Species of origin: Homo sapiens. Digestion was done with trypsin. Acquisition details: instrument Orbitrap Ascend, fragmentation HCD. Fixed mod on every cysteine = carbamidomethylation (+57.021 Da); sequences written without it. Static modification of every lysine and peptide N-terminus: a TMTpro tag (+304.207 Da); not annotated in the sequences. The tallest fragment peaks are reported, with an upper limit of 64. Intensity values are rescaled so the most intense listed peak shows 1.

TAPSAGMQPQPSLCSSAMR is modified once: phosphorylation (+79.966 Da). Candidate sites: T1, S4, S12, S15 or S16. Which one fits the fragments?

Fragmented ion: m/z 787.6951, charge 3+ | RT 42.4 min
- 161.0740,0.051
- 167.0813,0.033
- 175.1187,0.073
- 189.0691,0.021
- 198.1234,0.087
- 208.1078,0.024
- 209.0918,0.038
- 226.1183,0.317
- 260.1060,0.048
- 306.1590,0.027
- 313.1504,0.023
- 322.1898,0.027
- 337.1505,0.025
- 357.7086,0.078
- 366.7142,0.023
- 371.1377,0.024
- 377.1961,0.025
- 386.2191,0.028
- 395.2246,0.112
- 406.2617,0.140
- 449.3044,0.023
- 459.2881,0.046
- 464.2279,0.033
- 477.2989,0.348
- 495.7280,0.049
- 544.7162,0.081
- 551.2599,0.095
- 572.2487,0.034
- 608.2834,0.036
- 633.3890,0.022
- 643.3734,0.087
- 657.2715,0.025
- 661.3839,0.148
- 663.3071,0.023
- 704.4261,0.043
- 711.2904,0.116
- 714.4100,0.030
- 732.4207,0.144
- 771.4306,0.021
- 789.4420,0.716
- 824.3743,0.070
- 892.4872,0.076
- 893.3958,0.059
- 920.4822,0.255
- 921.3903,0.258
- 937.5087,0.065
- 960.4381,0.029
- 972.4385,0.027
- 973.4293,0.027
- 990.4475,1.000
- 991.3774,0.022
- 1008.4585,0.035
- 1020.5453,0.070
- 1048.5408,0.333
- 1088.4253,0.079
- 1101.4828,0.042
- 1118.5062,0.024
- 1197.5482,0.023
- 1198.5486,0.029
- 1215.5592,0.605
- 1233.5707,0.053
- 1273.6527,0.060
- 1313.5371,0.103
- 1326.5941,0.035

With the modification at S12, the peptide reads TAPSAGMQPQPS[Phospho]LCSSAMR. y(5)+ at 551.2599, y(6)+ at 711.2904 and y(7)+ at 824.3743 will fit S12 but will not fit S15. The ions y(5)+ at 551.2599, y(6)+ at 711.2904 and y(7)+ at 824.3743 fit S12 and not S16. Agreement with b(6)+ at 789.4420, b(7)+ at 920.4822 and b(8)+ at 1048.5408 is found for S12 but not for S4.

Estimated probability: 0.99
Matched peaks: 161.0740 = GM-CO internal | 175.1187 = y(1)+ | 189.0691 = GM internal | 198.1234 = QP-CO internal | 226.1183 = QP internal | 260.1060 = MQ internal | 306.1590 = y(2)+ | 313.1504 = PSAG internal | 377.1961 = y(3)+ | 406.2617 = b(1)+ | 449.3044 = a(2)+ | 459.2881 = b(2)-H2O+ | 464.2279 = y(4)+ | 477.2989 = b(2)+ | 495.7280 = y(9)-H3PO4++ | 544.7162 = y(9)++ | 551.2599 = y(5)+ | 572.2487 = PSAGMQ internal | 608.2834 = y(11)-H3PO4++ | 633.3890 = a(4)+ | 643.3734 = b(4)-H2O+ | 657.2715 = y(11)++ | 661.3839 = b(4)+ | 704.4261 = a(5)+ | 711.2904 = y(6)+ | 714.4100 = b(5)-H2O+ | 732.4207 = b(5)+ | 771.4306 = b(6)-H2O+ | 789.4420 = b(6)+ | 824.3743 = y(7)+ | 892.4872 = a(7)+ | 893.3958 = y(8)-H3PO4+ | 920.4822 = b(7)+ | 990.4475 = y(9)-H3PO4+ | 991.3774 = y(8)+ | 1020.5453 = a(8)+ | 1048.5408 = b(8)+ | 1088.4253 = y(9)+ | 1118.5062 = y(10)-H3PO4+ | 1215.5592 = y(11)-H3PO4+ | 1273.6527 = b(10)+ | 1313.5371 = y(11)+